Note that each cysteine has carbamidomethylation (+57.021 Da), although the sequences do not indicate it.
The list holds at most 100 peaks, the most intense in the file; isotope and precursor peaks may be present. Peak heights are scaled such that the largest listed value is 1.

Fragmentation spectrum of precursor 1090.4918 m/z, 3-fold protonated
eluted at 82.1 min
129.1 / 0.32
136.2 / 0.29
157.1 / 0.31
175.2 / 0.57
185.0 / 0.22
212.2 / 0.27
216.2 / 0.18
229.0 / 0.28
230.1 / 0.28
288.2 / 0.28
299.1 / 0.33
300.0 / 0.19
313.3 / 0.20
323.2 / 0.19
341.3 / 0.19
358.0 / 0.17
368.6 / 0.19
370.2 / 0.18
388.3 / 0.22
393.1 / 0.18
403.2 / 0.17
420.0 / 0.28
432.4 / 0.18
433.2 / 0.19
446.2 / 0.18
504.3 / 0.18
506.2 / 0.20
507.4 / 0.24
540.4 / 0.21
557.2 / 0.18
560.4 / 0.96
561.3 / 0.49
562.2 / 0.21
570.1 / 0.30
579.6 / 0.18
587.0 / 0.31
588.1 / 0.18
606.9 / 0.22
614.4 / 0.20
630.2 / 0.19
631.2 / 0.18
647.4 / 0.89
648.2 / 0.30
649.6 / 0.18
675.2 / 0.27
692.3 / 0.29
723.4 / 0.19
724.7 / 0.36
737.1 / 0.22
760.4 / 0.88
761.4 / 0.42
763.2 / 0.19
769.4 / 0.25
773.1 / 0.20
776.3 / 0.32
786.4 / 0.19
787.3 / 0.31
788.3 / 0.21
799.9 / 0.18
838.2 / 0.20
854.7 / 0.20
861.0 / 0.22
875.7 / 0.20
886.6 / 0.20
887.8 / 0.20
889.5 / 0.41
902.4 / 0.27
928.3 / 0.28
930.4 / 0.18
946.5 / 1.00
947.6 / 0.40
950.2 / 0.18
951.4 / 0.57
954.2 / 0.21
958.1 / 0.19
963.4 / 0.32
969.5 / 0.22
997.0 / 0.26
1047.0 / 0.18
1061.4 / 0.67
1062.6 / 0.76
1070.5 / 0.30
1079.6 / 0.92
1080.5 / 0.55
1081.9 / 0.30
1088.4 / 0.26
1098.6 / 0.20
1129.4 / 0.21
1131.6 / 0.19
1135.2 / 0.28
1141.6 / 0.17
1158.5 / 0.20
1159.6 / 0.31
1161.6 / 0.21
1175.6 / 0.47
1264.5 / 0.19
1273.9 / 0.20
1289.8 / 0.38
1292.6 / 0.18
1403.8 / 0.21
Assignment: KMGEYNDLQPSSSSNNNNNNDGELSGTNLR
Probability: 99%
Competing matches: -
Modifications: none; Mass error: +7.6 ppm; Intensity explained: 38%; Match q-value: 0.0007; Taxon: Saccharomyces cerevisiae; Order not shown by the fragments: K1-E4, Y5-N6, P10-N18, G26-N28
Annotated peaks:
- y1, 175.2
- y2, 288.2
- y5, 560.4
- y6, 647.4
- y7, 760.4
- y8, 889.5
- y9, 946.5
- y10, 1061.4
- y11, 1175.6
- y12, 1289.8
- b4, 446.2
- b6, 723.4
- b7^2, 420.0
- b8, 951.4
- b9, 1079.6
- b9^2, 540.4
- y1-H2O, 157.1
- b10-H2O or y11-NH3, 1158.5
- y13 or y26-H2O^2, 1403.8
- imm(Y), 136.2
- y7 isotope, 761.4
- y9 isotope, 947.6
- b9 isotope, 1080.5

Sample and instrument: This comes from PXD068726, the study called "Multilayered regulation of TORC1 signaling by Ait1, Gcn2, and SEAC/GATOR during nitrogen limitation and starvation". The biological source of the sample is Saccharomyces cerevisiae. The study examines how the TORC1 regulators Ait1, Gcn2 and SEAC/GATOR tune TORC1 signalling in budding yeast as cells shift from glutamine to proline medium and then to complete nitrogen starvation. Phosphoproteomics, with total protein measured from the enrichment flow-through, is compared across mutant strains and nitrogen conditions. The sample was digested using trypsin. Spectrometer: Orbitrap Fusion Lumos. Low-resolution MS/MS; allow 0.5 m/z on fragment masses.